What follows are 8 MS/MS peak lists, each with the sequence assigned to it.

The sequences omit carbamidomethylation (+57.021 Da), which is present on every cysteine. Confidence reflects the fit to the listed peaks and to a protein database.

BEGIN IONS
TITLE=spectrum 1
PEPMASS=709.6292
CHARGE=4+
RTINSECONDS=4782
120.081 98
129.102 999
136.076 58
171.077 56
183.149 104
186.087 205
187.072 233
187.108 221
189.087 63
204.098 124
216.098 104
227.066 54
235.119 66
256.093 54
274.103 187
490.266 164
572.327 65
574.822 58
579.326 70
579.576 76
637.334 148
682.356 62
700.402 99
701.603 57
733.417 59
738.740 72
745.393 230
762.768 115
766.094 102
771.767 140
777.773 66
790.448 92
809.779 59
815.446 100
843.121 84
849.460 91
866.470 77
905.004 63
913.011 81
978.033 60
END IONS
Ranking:
* DVKFFPFKVVEKNSKPHVSVMTSQG (90%)
Mods: none
Bonds covered: 6 of 24
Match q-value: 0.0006
Measured neutral mass: 2834.488 Da
Ions assigned:
imm F 120.08
y2-H2O 186.09
y2-NH3 187.07
a2 187.11
y2 204.10
y3-NH3 274.10
b4 490.27
b5 637.33
int. PFKVVE 700.40
b19³⁺ 738.74
b20³⁺ 771.77
b21³⁺ 815.45

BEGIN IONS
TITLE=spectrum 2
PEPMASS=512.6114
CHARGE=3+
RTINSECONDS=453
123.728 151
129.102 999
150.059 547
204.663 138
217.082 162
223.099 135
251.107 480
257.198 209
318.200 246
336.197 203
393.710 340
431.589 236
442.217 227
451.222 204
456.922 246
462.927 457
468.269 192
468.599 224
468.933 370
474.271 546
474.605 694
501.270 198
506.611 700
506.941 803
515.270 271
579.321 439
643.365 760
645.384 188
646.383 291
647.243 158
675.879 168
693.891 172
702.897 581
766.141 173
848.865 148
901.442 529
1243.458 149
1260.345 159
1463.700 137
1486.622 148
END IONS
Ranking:
* DEKREKDKKKTM (99%)
Mods: none
Bonds covered: 8 of 11
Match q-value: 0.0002
Measured neutral mass: 1534.812 Da
Ions assigned:
y1 150.06
a2 217.08
y2 251.11
int. KK 257.20
y5²⁺ 318.20
b6²⁺ 393.71
b7-H2O²⁺ 442.22
b7²⁺ 451.22
y11³⁺ 474.27
y11³⁺ iso1 474.61
int. EKDK 501.27
parent-H2O³⁺ 506.61
parent-NH3³⁺ 506.94
b8²⁺ 515.27
b9²⁺ 579.32
b10²⁺ 643.37
y10²⁺ 646.38
b11²⁺ 693.89
b7 901.44

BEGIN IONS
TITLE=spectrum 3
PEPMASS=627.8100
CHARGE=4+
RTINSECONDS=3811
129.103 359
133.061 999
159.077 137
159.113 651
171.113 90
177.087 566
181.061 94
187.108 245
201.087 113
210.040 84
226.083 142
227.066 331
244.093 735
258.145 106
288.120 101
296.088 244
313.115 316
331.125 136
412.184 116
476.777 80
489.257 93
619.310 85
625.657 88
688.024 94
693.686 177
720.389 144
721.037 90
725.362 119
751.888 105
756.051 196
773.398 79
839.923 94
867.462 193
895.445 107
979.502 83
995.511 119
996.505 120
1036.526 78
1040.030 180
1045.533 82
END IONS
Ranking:
* DQSVAESLHSETTKQFGKTGSISA (90%)
Mods: none
Bonds covered: 8 of 23
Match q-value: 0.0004
Measured neutral mass: 2507.211 Da
Ions assigned:
y2-H2O 159.08
int. SV-CO 159.11
int. VA 171.11
y2 177.09
int. SV 187.11
int. AE 201.09
b2-H2O 226.08
b2-NH3 227.07
b2 244.09
int. SVA 258.15
int. AES 288.12
b3-H2O 313.12
b3 331.13
b4-H2O 412.18
y10-H2O²⁺ 489.26
y20³⁺ 693.69
y8 720.39
y16²⁺ 839.92
y9 867.46
y10 995.51
y20²⁺ 1040.03

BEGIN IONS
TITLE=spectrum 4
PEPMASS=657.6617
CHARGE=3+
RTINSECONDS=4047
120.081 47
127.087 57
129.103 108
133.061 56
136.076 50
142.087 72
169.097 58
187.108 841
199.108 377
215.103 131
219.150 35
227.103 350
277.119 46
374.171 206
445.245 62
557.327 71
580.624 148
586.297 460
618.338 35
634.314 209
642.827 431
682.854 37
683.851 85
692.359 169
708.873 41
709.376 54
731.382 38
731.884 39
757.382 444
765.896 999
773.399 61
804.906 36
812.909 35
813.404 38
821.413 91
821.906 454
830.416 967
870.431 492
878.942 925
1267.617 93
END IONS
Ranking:
* DVPEFVPLARRHEEYN (90%)
Mods: none
Bonds covered: 6 of 15
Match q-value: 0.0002
Measured neutral mass: 1969.963 Da
Ions assigned:
imm F 120.08
y1 133.06
imm Y 136.08
a2 187.11
int. PE-CO 199.11
b2 215.10
int. PE 227.10
int. EF 277.12
int. PEF 374.17
y14³⁺ 586.30
y10-NH3²⁺ 634.31
y10²⁺ 642.83
y11-NH3²⁺ 683.85
y11²⁺ 692.36
y12-NH3²⁺ 757.38
y12²⁺ 765.90
y13-H2O²⁺ 821.41
y13-NH3²⁺ 821.91
y13²⁺ 830.42
y14-NH3²⁺ 870.43
y14²⁺ 878.94
y10-NH3 1267.62

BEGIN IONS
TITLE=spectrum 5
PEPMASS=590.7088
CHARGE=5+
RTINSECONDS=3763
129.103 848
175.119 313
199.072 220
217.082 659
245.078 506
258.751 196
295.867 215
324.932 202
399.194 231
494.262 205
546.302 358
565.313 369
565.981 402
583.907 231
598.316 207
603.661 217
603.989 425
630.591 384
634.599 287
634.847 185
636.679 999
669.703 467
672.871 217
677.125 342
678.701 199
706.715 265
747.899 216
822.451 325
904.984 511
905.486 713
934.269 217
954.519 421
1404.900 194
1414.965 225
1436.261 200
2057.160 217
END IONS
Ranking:
* DEGIKNASQVVDAKTKEADKYLNEKR (90%)
Mods: none
Bonds covered: 9 of 25
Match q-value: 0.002
Measured neutral mass: 2948.508 Da
Ions assigned:
y1 175.12
a2 217.08
b2 245.08
b8-H2O²⁺ 399.19
y4 546.30
y14³⁺ 565.31
y15³⁺ 603.66
y16³⁺ 636.68
y17³⁺ 669.70
y12²⁺ 747.90
y6 822.45
y15²⁺ 904.98
y15²⁺ iso1 905.49
y16²⁺ 954.52

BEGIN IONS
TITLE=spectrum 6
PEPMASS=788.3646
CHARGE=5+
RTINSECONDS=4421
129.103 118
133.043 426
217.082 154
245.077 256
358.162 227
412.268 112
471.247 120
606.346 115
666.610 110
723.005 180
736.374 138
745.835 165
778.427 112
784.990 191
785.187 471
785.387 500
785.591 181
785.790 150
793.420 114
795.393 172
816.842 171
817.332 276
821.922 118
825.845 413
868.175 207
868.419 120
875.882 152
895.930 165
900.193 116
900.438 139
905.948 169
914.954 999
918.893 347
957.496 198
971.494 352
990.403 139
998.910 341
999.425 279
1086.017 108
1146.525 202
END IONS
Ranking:
* DEIIVHEKAWHGLNEGICSVCNTEFDNENDHKK (90%)
Mods: only the fixed ones
Bonds covered: 11 of 32
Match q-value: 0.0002
Measured neutral mass: 3936.787 Da
Ions assigned:
y1-H2O 129.10
imm C(cam) 133.04
a2 217.08
b2 245.08
b3 358.16
y3 412.27
b4 471.25
y12²⁺ 745.84
y13-H2O²⁺ 816.84
y13-NH3²⁺ 817.33
b14²⁺ 821.92
y13²⁺ 825.85
b16-H2O²⁺ 905.95
b16²⁺ 914.95
y15²⁺ 918.89
b17²⁺ 971.49
y16-NH3²⁺ 990.40
y16²⁺ 998.91
b19-H2O²⁺ 1086.02
y9 1146.53

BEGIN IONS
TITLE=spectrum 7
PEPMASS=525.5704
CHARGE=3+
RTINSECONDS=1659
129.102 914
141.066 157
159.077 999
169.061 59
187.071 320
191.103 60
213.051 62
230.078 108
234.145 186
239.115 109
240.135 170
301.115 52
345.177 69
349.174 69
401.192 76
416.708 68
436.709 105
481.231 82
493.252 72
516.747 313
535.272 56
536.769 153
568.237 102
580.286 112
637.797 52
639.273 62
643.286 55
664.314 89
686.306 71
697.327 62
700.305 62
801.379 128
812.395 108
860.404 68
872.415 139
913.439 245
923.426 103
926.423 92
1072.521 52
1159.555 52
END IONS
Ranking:
* DANDSSLAHETAEKS (99%)
Mods: none
Bonds covered: 10 of 14
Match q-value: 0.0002
Measured neutral mass: 1573.689 Da
Ions assigned:
a2 159.08
b2-H2O 169.06
b2 187.07
int. ND 230.08
y2 234.15
b3 301.12
y3-H2O 345.18
y7²⁺ 401.19
y8²⁺ 436.71
y9²⁺ 493.25
y5 535.27
y10²⁺ 536.77
y11²⁺ 580.29
y12²⁺ 637.80
y6 664.31
y13-NH3²⁺ 686.31
y7 801.38
y8 872.42
y10 1072.52
y11 1159.56

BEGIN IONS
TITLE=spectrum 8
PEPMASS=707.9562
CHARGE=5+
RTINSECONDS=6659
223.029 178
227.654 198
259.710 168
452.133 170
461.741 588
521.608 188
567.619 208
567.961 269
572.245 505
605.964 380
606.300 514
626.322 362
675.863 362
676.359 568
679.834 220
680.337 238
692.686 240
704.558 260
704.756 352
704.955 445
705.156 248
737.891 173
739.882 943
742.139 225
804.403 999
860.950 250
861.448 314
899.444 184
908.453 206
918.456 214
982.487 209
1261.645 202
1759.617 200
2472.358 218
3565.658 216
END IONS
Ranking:
* DRQGDWNTRTKITQDLEQVITDGLRRYEE (90%)
Mods: none
Bonds covered: 10 of 28
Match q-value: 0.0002
Measured neutral mass: 3534.745 Da
Ions assigned:
y7²⁺ 461.74
b14³⁺ 567.62
b5 572.25
b15³⁺ 605.96
b15³⁺ iso1 606.30
y10²⁺ 626.32
y11²⁺ 675.86
y11²⁺ iso1 676.36
b11²⁺ 679.83
b11²⁺ iso1 680.34
parent-NH3⁵⁺ 704.56
parent-NH3⁵⁺ iso1 704.76
parent-NH3⁵⁺ iso2 704.96
parent-NH3⁵⁺ iso3 705.16
y12²⁺ 739.88
y13²⁺ 804.40
y14²⁺ 860.95
y14²⁺ iso1 861.45
b15-H2O²⁺ 899.44
b15²⁺ 908.45
y15²⁺ 918.46
y16²⁺ 982.49

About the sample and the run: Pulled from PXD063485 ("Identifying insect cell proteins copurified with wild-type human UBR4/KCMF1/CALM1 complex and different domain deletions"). The sample originates from Trichoplusia ni. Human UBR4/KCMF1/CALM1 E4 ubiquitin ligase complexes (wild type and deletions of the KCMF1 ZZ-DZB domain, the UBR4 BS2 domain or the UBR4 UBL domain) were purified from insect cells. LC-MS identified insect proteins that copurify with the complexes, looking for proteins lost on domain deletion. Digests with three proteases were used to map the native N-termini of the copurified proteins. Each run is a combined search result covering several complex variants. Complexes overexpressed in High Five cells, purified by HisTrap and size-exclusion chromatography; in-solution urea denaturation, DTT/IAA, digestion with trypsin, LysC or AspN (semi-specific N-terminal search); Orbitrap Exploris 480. Sample conditions: strain: High Five cells; material: purified recombinant human UBR4/KCMF1/CALM1 complex with copurified insect proteins; extract: HisTrap affinity and size-exclusion purification. Proteolysis was carried out with Asp-N. Note that the data were acquired on Orbitrap Exploris 480 with HCD fragmentation.